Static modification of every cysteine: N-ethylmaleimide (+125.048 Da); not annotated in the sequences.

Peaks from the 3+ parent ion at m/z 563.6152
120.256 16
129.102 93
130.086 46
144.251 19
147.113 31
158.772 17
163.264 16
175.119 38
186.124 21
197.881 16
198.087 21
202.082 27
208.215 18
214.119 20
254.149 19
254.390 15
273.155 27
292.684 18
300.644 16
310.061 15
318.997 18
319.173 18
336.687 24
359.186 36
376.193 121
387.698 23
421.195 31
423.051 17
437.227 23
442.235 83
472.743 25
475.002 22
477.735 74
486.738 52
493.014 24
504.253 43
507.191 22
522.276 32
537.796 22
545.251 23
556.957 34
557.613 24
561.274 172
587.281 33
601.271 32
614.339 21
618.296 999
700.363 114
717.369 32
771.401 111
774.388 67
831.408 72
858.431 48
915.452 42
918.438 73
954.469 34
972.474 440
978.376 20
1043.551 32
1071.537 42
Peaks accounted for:
- 175.119: y1
- 202.082: internal SGG
- 214.119: internal GGV
- 300.644: y7-H2O++
- 319.173: y3
- 359.186: y8++
- 376.193: y4
- 387.698: y9++
- 477.735: b10-H2O++
- 486.738: b10++
- 504.253: y5
- 557.613: prec-H2O+++
- 561.274: y6
- 587.281: b5
- 601.271: y7-NH3
- 618.296: y7
- 700.363: b6
- 717.369: y8
- 771.401: b7
- 774.388: y9
- 831.408: y10
- 858.431: b8
- 915.452: b9
- 918.438: y11
- 954.469: b10-H2O
- 972.474: b10
- 1043.551: a11
- 1071.537: b11
Top hit: AERETIASGGVGGQGGSR - high
Modified residues: none | Molecular formula: C66H113N25O27 | Theoretical neutral mass: 1687.8238 Da | Precursor error: -0.0 ppm | Matched intensity: 77% | Cleavages seen: 12 of 17 | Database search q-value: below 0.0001 | Observed mass: 1687.824 Da

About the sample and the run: Biological source: Drosophila melanogaster. Recorded for this sample: strain: S2R+; material: cells; genotype: control knockdown (lacZ dsRNA). Proteins were subjected to digestion with trypsin. Data were collected with HCD fragmentation on Q Exactive Plus.